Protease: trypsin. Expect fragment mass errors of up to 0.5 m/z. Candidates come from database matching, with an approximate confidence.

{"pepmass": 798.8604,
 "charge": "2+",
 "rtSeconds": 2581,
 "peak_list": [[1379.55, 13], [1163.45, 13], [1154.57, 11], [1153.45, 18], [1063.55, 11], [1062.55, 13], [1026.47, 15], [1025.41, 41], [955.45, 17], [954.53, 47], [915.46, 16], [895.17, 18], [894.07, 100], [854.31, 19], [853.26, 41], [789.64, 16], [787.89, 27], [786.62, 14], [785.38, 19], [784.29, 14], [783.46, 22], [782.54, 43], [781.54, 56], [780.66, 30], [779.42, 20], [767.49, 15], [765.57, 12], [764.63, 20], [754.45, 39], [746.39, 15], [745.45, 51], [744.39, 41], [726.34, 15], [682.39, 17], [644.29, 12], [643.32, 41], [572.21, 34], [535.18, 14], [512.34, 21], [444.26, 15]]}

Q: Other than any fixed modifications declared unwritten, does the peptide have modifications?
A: No modification to report.

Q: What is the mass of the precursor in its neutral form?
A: By the relation M = (m/z − 1.00728) × 2, M is 1595.706 Da.

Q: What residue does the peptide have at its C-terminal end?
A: Alanine, written A.

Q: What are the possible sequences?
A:
  VSDAAQATGNFTSEQA 0.99

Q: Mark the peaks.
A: 535.18: y5, 682.39: y6, 853.26: y8, 954.53: y9, 1025.41: y10, 1153.45: y11, 444.26: b5, 572.21: b6, 643.32: b7, 744.39: b8, 915.46: b10, 1062.55: b11, 1163.45: b12, 1379.55: b14, 779.42: y7-NH3, 726.34: b8-H2O, 644.29: b7 13C, 854.31: y8 13C, 955.45: y9 13C, 1026.47: y10 13C, 1063.55: b11 13C, 1154.57: y11 13C

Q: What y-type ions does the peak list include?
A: y5, y6, y8, y9, y10 and y11.

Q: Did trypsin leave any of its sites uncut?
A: The peptide contains none.

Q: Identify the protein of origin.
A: Stress response regulator gls24 homolog (NCTC8181_02143, A0A0H1V561, Streptococcus agalactiae), residues 131 to 146.

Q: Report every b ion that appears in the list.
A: b5, b6, b7, b8, b10, b11, b12 and b14.